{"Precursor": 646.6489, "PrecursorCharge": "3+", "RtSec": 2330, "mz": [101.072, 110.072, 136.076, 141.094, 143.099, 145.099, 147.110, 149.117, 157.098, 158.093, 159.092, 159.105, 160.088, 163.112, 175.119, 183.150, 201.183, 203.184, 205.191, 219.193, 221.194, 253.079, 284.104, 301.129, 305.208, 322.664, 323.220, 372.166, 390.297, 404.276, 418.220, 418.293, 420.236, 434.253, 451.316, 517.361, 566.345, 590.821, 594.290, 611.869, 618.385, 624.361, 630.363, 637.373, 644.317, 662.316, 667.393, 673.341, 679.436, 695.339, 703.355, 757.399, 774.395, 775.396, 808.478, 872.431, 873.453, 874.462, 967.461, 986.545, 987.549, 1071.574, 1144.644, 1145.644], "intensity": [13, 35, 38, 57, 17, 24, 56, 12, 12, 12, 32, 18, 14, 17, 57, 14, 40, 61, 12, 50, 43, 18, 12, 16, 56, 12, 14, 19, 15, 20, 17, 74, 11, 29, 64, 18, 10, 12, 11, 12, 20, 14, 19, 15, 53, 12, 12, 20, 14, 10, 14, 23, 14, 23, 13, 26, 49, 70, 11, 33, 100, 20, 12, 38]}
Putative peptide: (itraq8)-EC(cam)TSQGVDLPEGWR [very high, 99%]
PTMs: an iTRAQ 8-plex tag on the N-terminus and carbamidomethylation on C2
Elemental formula: C75[13C]7H128N23[15N]O28S
Calculated monoisotopic mass: 1936.9256 Da
Mass error: -0.4 ppm
Matched intensity: 18%
Backbone bonds with an ion: 9 of 13
Protein's organism: Penaeus vannamei
Stretches of unproven order: S4-G6, P10-E11, G12-W13
Fragment assignments:
175.119,y1 +R
418.220,y3 +GW
644.317,y5 +PE
322.664,y5²⁺
757.399,y6 +L
872.431,y7 +D
434.253,b1 +(itraq8)-E
594.290,b2 +C(cam)
695.339,b3 +T
967.461,b6 +SQG
158.093,y1-NH3
101.072,Q immonium
159.092,W immonium

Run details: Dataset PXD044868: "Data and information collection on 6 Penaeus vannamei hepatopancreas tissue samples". Organism of origin: Penaeus vannamei. Conditions of this sample: material: hepatopancreas; treatment: white spot syndrome virus infection; time: 12 h post infection. enzyme=trypsin. The instrument was Q Exactive HF.